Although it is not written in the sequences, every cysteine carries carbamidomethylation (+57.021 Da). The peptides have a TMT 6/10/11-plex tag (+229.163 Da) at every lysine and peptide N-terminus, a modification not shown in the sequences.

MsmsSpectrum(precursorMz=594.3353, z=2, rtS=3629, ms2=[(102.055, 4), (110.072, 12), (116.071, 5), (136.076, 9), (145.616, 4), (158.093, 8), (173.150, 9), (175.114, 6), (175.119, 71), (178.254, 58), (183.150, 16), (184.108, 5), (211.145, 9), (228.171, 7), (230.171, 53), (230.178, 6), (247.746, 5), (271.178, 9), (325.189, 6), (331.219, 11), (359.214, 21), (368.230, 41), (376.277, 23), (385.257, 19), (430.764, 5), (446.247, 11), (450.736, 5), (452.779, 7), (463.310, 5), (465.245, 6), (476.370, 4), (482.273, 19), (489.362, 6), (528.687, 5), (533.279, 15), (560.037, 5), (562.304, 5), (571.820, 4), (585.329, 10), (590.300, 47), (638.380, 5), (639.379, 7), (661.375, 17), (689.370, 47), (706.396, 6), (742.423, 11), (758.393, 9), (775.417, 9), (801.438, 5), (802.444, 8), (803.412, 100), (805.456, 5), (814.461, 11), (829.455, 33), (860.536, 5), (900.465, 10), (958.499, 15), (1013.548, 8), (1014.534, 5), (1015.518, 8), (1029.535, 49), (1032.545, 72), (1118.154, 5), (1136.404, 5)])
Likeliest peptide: ESSGVNPLR 0.99
Formula: C47[13C]4H87N14[15N]O17; Monoisotopic mass: 1186.6509 Da; Explained intensity: 59%; Cleavages seen: 8 of 8; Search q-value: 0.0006; Protein match: Formate dehydrogenase, alpha subunit (Dhaf_1398, B8FNS9); Protein positions: 538-546; Organism: Desulfitobacterium hafniense
Fragment ions: E immonium (102.06), y1-NH3 (158.09), y1 (175.12), internal-PL-CO (183.15), internal-PL (211.15), intact tag (230.17), y2-NH3 (271.18), internal-NPL (325.19), a1 (331.22), b1 (359.21), y3-NH3 (368.23), y3 (385.26), b2 (446.25), y4-NH3 (482.27), b3 (533.28), a4 (562.30), parent-H2O(2+) (585.33), b4 (590.30), a5 (661.38), b5 (689.37), y7 (742.42), a6 (775.42), b6 (803.41), y8 (829.46), b7 (900.47), b8 (1013.55)

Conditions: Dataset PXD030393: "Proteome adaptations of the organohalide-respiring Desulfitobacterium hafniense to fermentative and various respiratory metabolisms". This sample is of Desulfitobacterium hafniense DCB-2 origin. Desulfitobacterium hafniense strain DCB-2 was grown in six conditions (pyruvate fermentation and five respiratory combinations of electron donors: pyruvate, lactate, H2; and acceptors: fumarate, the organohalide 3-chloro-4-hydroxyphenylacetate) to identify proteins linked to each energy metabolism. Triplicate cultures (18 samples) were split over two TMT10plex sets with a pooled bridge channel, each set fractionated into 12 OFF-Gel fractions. Conditions of this sample: strain: DCB-2; material: cells; extract: OFF-Gel peptide fraction; fraction: 03. Digestion was done with trypsin. The instrument was Orbitrap Fusion Lumos, and the fragmentation method was HCD.